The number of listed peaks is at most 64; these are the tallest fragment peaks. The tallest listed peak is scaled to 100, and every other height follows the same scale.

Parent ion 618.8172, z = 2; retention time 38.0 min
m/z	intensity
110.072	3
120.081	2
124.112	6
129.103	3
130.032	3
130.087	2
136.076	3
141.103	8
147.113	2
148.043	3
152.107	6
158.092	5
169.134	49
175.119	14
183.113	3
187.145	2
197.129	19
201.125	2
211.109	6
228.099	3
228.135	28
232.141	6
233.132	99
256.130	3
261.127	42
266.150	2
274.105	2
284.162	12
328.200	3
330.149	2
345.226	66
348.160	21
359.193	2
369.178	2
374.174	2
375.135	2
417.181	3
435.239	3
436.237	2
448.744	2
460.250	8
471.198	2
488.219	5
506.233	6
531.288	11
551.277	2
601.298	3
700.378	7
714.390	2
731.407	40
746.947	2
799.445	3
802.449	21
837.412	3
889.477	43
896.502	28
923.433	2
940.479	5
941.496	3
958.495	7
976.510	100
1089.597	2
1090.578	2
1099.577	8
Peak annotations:
158.092 y1-NH3
175.119 y1
183.113 int. IS-H2O
197.129 b2-CH4SO
201.125 int. IS
232.141 y2
233.132 a2
261.127 b2
274.105 int. SAD
284.162 b3-CH4SO
328.200 y3-NH3
330.149 b3-H2O
345.226 y3
348.160 b3
359.193 int. ISSA
417.181 b4-H2O
436.237 y9-H2O(2+)
460.250 y4
488.219 b5-H2O
506.233 b5
531.288 y5
601.298 b6-H2O
731.407 y7
802.449 y8
889.477 y9
941.496 b10-CH4SO
958.495 y10-H2O
976.510 y10
1089.597 y11
First choice: M(+15.99)ISSAISADLGR
Chance of being right: 99%
Other contenders: none in contention
Modifications: oxidation on M1; Formula: C50H89N15O19S; Monoisotopic mass: 1235.6180 Da; Precursor mass error: +1.5 ppm; Protein: Sugar phosphate exchanger 3 (SLC37A3, Q8NCC5); Residues: 401-412; Stretches of unproven order: I6-S7

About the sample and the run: Source organism: Homo sapiens. Dissociation method: HCD.